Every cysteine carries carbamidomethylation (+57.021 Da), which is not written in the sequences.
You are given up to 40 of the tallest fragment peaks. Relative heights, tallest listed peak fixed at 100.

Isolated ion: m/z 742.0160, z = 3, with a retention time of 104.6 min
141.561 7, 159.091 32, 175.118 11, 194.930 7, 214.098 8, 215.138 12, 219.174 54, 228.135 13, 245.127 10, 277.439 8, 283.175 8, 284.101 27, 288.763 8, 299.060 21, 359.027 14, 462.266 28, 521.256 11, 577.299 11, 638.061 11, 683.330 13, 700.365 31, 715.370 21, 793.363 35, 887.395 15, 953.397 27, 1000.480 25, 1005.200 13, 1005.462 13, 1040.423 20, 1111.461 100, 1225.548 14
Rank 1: WNPFIDNIIASCSEDTSVR, confident
Molecular formula: C96H146N26O33S
Precursor error: -0.2 ppm
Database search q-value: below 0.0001
Protein: Coronin-2B (CORO2B, Q9UQ03)
Protein's organism: Homo sapiens
Observed mass: 2223.026 Da
Residues the ladder does not order: W1-N7, S13-E14, T16-V18
Fragment matches: 159.091 = imm. W | 175.118 = y1 | 228.135 = int(NI) | 245.127 = int(PF) | 284.101 = b2-NH3 | 462.266 = y4 | 577.299 = y5 | 700.365 = int(PFIDNI) | 793.363 = y7 | 887.395 = b7 | 953.397 = y8 | 1000.480 = b8 | 1040.423 = y9 | 1111.461 = y10

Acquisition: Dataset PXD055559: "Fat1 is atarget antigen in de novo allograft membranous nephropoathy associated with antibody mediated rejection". Biological source: Homo sapiens. Experimental condition: material: kidney allograft glomeruli (laser-microdissected, FFPE). Digestion was done with trypsin. Recorded on Q Exactive.